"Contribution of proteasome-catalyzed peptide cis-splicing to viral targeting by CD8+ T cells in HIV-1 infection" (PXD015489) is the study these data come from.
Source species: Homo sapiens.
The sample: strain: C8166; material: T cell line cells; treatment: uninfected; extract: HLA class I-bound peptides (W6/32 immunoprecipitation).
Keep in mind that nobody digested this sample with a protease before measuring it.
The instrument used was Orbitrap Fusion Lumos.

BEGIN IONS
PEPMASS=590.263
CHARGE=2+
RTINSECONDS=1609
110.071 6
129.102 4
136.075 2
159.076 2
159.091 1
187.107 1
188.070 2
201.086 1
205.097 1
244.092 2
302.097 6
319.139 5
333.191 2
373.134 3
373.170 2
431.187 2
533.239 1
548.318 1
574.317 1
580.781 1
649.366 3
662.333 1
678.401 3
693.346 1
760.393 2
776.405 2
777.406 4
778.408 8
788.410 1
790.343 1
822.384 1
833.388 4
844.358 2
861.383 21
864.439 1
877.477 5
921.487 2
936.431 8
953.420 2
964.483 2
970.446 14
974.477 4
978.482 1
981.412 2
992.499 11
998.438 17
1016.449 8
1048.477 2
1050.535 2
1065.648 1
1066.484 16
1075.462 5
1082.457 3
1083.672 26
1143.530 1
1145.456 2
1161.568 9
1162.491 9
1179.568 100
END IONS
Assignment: NENERFAHY
Confidence in the match: high, 99%
Other contenders: none close
Mods: none; Theoretical neutral mass: 1178.5105 Da; Cleavages seen: 7 of 8; From protein: All trans-polyprenyl-diphosphate synthase PDSS1 (PDSS1, Q5T2R2); Taxon: Homo sapiens
Annotated peaks:
110.071 → imm H
136.075 → imm Y
244.092 → b2
319.139 → y2
533.239 → y8(2+)
693.346 → y5
790.343 → b6
822.384 → y6
833.388 → a7
844.358 → b7-NH3
861.383 → b7
936.431 → y7
970.446 → a8
981.412 → b8-NH3
998.438 → b8
Likely also present: GEDVETSKKW, 2+, precursor 589.79. Ions: y1 205.097, b3 302.097, y2 333.191, y4 548.318, y5 649.366, y6 778.408, y7 877.477, b9 974.477, y8 992.499